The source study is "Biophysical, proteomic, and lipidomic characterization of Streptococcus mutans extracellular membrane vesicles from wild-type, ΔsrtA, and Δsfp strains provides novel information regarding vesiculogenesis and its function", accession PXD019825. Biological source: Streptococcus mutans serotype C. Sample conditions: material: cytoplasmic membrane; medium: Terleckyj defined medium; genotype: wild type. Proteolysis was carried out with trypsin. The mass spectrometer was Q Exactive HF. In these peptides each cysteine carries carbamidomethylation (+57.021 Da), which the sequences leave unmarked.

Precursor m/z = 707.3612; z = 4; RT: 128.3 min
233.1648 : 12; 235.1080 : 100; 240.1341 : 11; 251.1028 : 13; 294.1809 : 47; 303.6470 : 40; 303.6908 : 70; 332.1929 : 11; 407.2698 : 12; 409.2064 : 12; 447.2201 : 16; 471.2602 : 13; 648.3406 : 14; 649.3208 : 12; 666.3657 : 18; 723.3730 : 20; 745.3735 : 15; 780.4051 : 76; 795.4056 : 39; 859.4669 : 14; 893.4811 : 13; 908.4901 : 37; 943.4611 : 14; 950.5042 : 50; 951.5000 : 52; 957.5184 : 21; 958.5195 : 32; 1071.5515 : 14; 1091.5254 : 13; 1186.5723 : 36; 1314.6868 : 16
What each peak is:
* 294.1809 = y2
* 407.2698 = y3
* 666.3657 = y5
* 795.4056 = y6
* 908.4901 = y7
* 1071.5515 = y8
* 1186.5723 = y9
* 1314.6868 = y10
* 943.4611 = y15++
* 648.3406 = b5
* 745.3735 = b6
* 471.2602 = b8++
* 649.3208 = y10-NH3++
* 235.1080 = a2
* 409.2064 = internal-PPVD
Sequence: DFKEKPPVDVEEVKDYLEQMLFK
How sure: very strong
Modified residues: none
Chemical formula: C130H200N28O40S
Calculated monoisotopic mass: 2825.4197 Da
Explained intensity: 46%
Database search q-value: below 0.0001
Organism: Streptococcus mutans
Stretches of unproven order: D1-K5, P7-V8, D9-V13, Q19-M20, F22-K23